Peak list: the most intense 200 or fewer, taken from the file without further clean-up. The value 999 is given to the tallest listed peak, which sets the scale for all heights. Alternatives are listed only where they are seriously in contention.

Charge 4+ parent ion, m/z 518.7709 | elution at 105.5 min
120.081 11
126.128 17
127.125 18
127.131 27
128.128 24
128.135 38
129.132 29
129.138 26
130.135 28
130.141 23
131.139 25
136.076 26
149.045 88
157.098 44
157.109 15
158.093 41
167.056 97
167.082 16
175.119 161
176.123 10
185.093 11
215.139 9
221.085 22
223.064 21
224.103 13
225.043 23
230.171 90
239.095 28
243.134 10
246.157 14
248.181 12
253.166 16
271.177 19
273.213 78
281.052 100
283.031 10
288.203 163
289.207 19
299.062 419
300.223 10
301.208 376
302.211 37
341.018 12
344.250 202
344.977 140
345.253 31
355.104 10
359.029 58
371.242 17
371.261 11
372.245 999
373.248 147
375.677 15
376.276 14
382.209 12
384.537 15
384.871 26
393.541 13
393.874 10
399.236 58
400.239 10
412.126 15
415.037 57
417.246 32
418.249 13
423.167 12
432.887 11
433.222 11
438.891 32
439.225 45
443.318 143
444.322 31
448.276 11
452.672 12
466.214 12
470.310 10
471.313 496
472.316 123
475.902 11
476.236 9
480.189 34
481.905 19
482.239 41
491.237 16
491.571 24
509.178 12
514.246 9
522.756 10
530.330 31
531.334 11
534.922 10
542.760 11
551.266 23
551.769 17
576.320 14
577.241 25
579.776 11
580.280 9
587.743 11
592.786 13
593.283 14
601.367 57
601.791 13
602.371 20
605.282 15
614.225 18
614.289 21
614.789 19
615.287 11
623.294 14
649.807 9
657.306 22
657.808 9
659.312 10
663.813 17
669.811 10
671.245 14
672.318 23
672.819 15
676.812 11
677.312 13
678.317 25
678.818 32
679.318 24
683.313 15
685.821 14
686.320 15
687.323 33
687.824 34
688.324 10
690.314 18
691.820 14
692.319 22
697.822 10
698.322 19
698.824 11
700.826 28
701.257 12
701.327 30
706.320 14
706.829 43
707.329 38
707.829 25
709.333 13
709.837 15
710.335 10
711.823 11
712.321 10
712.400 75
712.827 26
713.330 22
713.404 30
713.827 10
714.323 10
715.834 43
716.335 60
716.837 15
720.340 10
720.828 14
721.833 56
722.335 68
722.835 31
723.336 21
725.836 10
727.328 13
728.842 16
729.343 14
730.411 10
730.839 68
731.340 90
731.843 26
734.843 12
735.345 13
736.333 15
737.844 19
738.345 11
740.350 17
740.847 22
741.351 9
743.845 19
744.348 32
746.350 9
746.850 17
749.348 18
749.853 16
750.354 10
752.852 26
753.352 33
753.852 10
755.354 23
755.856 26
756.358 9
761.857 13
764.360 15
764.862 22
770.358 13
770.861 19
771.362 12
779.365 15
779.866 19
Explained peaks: 175.119 (y1), 288.203 (y2), 417.246 (y3), 530.330 (y4), 601.367 (y5), 466.214 (y7^2+), 522.756 (y8^2+), 551.266 (y9^2+), 601.791 (y10^2+), 709.333 (y13^2+), 752.852 (y14^2+), 301.208 (b1), 372.245 (b2), 471.313 (b3), 157.109 (y1-18), 158.093 (y1-17), 271.177 (y2-17), 399.236 (y3-18), 375.677 (y6-18^2+), 514.246 (y8-17^2+), 592.786 (y10-18^2+), 593.283 (y10-17^2+), 672.318 (y12-17^2+), 700.826 (y13-17^2+), 743.845 (y14-18^2+), 273.213 (a1), 344.250 (a2), 443.318 (a3), 157.098 (int PS-28), 167.082 (int PS-18), 185.093 (int PS), 215.139 (int LE-28), 243.134 (int LE), 136.076 (imm(Y)), 230.171 (intact tag), 126.128 (reporter), 127.125 (reporter), 127.131 (reporter), 128.128 (reporter), 128.135 (reporter), 129.132 (reporter), 129.138 (reporter), 130.135 (reporter), 130.141 (reporter), 131.139 (reporter), 176.123 (y1 isotope), 289.207 (y2 isotope), 302.211 (b1 isotope), 345.253 (a2 isotope), 373.248 (b2 isotope), 400.239 (y3-18 isotope), 418.249 (y3 isotope), 444.322 (a3 isotope), 472.316 (b3 isotope), 531.334 (y4 isotope), 551.769 (y9^2+ isotope), 602.371 (y5 isotope), 672.819 (y12-17^2+ isotope), 701.327 (y13-17^2+ isotope), 709.837 (y13^2+ isotope), 710.335 (y13^2+ 2nd isotope), 744.348 (y14-18^2+ isotope), 753.352 (y14^2+ isotope), 753.852 (y14^2+ 2nd isotope)
Call: (+229.16)-AAVPSGASTGIYEALELR and a calcium ion in place of two protons (+37.947 Da), position not fixed by the fragments
Estimated confidence: fairly confident, 90%

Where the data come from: The origin of the sample is Mus musculus. Conditions of this sample: material: spinal cord, Triton X-100 insoluble fraction; extract: 0.5% Triton X-100 insoluble fraction. Enzyme: trypsin. Spectra were acquired on Orbitrap Fusion Lumos.